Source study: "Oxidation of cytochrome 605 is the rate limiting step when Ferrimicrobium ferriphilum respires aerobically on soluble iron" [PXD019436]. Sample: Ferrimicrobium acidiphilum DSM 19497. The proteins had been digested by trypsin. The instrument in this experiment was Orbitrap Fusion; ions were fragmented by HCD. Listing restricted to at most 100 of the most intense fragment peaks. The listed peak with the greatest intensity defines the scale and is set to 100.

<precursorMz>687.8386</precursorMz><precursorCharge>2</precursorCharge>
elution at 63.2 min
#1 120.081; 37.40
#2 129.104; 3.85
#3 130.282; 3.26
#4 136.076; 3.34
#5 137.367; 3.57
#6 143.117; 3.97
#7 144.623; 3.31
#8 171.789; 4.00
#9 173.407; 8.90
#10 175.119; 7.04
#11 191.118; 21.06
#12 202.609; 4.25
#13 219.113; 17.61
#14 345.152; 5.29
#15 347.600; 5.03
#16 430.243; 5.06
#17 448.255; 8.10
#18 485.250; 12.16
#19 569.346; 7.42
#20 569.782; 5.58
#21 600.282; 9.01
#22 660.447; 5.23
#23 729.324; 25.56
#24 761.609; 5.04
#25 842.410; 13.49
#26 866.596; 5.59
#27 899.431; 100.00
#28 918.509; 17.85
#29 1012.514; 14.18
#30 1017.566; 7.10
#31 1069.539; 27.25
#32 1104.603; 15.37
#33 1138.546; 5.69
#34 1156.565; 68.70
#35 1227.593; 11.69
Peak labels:
- 175.12: y(1)
- 485.25: y(3)
- 600.28: y(4)
- 729.32: y(5)
- 842.41: y(6)
- 899.43: y(7)
- 1012.51: y(8)
- 1069.54: y(9)
- 1156.57: y(10)
- 1227.59: y(11)
- 219.11: b(2)
- 1138.55: y(10)-H2O
- 569.78: y(10)-H2O^2
- 345.15: b(4)-H2O
- 191.12: a(2)
- 120.08: F immonium
- 136.08: Y immonium
Matches:
1. FASGLGLEDFYR, very high, 99%
Mods: none
Calculated mass: 1373.6616 Da
Matched intensity: 77%
Cleavages seen: 10 of 11
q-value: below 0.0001
Protein: Histidinol dehydrogenase (hisD, A0A0D8FRQ7)
Protein positions: 387-398
Organism: Ferrimicrobium acidiphilum
Measured neutral mass: 1373.663 Da
Stretches of unproven order: F10-Y11